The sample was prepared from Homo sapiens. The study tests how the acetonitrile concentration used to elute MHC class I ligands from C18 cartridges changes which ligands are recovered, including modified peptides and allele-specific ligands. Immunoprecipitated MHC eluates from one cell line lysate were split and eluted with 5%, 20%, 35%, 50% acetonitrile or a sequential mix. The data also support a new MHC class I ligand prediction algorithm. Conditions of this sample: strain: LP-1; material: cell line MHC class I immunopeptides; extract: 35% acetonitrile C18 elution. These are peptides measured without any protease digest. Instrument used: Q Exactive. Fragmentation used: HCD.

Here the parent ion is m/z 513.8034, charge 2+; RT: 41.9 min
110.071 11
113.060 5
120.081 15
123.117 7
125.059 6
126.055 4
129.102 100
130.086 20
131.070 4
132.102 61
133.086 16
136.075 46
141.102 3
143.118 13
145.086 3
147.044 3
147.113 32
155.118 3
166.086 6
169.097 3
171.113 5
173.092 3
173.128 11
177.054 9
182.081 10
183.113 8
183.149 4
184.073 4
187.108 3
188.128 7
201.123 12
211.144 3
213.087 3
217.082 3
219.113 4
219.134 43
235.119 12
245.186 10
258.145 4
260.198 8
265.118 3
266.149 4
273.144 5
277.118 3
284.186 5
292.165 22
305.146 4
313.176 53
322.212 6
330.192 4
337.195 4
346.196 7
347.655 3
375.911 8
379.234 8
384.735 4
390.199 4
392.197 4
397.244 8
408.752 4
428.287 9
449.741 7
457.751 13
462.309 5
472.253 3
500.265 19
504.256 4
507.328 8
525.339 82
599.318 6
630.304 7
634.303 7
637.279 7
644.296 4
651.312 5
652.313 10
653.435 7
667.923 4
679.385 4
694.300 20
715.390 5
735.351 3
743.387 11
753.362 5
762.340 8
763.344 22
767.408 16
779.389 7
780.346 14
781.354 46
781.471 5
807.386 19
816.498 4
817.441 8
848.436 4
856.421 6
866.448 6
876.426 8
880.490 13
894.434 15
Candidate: [Gln->pyro-Glu]-QVYKPPALK (confidence 99%)
Intensity explained: 32% | Backbone bonds with an ion: 6 of 8 | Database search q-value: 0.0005
Ion assignments:
| m/z | ion |
|---|---|
| 147.11 | y1+ |
| 260.20 | y2+ |
| 428.29 | y4+ |
| 525.34 | y5+ |
| 653.44 | y6+ |
| 816.50 | y7+ |
| 408.75 | y7++ |
| 599.32 | b5+ |
| 767.41 | b7+ |
| 880.49 | b8+ |
| 129.10 | y1-H2O+ |
| 130.09 | y1-NH3+ |
| 183.11 | a2+ |
| 266.15 | int PPA |
| 379.23 | int PPAL |
| 136.08 | immonium Y |